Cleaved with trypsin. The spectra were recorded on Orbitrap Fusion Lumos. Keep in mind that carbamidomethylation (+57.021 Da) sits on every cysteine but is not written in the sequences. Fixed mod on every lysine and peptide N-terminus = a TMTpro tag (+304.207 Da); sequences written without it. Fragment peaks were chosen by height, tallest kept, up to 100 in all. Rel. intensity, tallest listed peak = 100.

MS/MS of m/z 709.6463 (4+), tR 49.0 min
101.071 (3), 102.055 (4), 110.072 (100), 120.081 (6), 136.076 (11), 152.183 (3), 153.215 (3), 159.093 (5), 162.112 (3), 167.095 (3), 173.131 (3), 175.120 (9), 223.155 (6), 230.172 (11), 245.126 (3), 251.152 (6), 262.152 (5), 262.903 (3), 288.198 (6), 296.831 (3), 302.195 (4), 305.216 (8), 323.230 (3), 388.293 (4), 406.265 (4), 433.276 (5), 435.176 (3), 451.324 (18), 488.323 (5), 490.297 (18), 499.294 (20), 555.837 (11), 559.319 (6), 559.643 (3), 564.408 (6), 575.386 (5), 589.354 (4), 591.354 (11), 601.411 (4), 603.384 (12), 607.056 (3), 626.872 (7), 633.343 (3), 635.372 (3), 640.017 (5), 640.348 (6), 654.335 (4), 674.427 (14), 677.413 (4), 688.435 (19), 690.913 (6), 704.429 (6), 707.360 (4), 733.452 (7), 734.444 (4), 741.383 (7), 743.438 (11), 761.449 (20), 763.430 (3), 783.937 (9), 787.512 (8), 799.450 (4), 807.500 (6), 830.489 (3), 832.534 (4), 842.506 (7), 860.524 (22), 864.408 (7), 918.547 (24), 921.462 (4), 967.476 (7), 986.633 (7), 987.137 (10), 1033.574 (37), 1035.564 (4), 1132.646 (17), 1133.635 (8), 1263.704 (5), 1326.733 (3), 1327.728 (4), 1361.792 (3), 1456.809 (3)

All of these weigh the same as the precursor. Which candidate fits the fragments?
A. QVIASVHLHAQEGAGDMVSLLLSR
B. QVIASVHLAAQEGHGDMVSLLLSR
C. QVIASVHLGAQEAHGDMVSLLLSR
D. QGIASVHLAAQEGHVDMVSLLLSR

Answer: D, QGIASVHLAAQEGHVDMVSLLLSR. The b and y ion matches total 11 for A, 11 for B, 11 for C and 23 for D.

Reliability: 99%
Ions assigned: {"101.071": "Q immonium", "102.055": "E immonium", "110.072": "H immonium", "175.120": "y1", "223.155": "int HL-CO", "245.126": "y2-NH3", "251.152": "int HL", "262.152": "y2", "305.216": "cleaved tag", "433.276": "b1", "488.323": "y4", "490.297": "b2", "499.294": "b7(2+)", "555.837": "b8(2+)", "575.386": "a3", "591.354": "b9(2+)", "601.411": "y5", "603.384": "b3", "626.872": "b10(2+)", "640.017": "b16(3+)", "640.348": "b16(3+) iso1", "674.427": "b4", "688.435": "y6", "690.913": "b11(2+)", "743.438": "b5-H2O", "761.449": "b5", "783.937": "b13(2+)", "787.512": "y7", "842.506": "b6-H2O", "860.524": "b6", "918.547": "y8", "1033.574": "y9", "1132.646": "y10", "1326.733": "y12", "1327.728": "y12 iso1"}